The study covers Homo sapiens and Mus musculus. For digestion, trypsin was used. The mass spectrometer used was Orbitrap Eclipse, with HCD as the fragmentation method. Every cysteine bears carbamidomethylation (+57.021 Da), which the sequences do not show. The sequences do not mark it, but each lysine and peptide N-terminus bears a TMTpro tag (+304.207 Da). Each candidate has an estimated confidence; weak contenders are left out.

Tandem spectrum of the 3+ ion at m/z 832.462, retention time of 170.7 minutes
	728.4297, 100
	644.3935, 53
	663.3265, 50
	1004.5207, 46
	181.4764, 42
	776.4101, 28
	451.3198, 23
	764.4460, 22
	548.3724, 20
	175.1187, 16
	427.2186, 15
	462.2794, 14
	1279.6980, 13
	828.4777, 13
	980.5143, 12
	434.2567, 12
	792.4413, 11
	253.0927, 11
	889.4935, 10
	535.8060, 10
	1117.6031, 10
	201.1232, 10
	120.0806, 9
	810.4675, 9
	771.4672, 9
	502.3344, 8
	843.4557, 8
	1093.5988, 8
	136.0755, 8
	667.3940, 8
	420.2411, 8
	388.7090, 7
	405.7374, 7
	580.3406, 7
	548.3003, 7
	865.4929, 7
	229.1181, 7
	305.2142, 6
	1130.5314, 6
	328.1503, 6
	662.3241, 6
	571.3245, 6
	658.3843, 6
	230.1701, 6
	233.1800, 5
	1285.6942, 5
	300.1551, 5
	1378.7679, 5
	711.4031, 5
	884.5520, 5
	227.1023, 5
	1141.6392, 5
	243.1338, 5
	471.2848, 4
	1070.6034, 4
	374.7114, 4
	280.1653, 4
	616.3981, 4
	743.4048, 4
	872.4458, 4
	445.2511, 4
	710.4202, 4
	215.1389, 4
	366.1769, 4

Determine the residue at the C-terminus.
The residue is arginine (R).

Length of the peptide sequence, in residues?
Length: 19 residues.

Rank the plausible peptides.
DQDILDLVSVLHDPETLLR (high, 99%)

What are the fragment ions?
175.1187 = y1; 201.1232 = internal-DI-CO; 215.1389 = internal-TL; 227.1023 = internal-PE; 229.1181 = internal-DI; 253.0927 = internal-HD; 305.2142 = cleaved tag; 328.1503 = internal-PET; 366.1769 = internal-LHD; 420.2411 = b1; 502.3344 = y4; 548.3003 = b2; 663.3265 = b3; 710.4202 = y6-H2O; 711.4031 = y6-NH3; 728.4297 = y6; 776.4101 = b4; 843.4557 = y7; 889.4935 = b5; 980.5143 = y8; 1004.5207 = b6; 1093.5988 = y9; 1117.6031 = b7; 1279.6980 = y11; 1285.6942 = b9-H2O; 1378.7679 = y12